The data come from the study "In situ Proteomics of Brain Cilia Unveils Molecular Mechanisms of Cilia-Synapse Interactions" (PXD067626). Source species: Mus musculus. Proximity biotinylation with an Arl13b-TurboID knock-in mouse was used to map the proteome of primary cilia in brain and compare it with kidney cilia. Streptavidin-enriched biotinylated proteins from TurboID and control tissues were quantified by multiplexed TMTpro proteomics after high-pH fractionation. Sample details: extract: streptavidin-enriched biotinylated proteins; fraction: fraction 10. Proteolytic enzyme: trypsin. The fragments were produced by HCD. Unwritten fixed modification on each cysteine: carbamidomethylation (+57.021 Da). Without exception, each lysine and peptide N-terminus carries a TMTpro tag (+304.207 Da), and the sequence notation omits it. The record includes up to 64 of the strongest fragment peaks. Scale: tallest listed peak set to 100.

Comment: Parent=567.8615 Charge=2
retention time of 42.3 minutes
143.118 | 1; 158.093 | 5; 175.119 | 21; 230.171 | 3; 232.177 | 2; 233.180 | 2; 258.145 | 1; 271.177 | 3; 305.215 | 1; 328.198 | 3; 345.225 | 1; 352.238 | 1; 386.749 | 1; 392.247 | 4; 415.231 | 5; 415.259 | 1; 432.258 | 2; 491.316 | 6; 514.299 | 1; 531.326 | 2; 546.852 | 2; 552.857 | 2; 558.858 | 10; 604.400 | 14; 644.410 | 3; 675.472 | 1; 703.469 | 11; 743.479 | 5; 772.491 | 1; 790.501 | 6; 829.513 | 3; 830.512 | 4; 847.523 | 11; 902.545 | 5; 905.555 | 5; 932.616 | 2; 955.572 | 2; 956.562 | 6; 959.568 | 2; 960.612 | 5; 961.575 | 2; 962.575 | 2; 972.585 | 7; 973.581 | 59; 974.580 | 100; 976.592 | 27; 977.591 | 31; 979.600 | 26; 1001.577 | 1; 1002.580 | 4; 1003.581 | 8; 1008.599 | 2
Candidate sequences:
#1 SVLVSGLR: near certain, 99%
Modifications: only the fixed ones
Molecular formula: C44[13C]7H92N12[15N]2O14
Calculated mass: 1133.7093 Da
Precursor mass error: -0.7 ppm
Observed mass: 1133.708 Da
Fragment assignments:
ion	m/z
y1	175.12
y3	345.23
y4	432.26
y5	531.33
y6	644.41
y7	743.48
b1	392.25
b2	491.32
b3	604.40
b4	703.47
b5	790.50
b6	847.52
b7	960.61
y1-NH3	158.09
y2-NH3	271.18
y3-NH3	328.20
y4-NH3	415.23
y5-NH3	514.30
b5-H2O	772.49
b6-H2O	829.51
a4	675.47
a7	932.62
precursor-H2O²⁺	558.86
int SGL	258.15
intact tag	305.22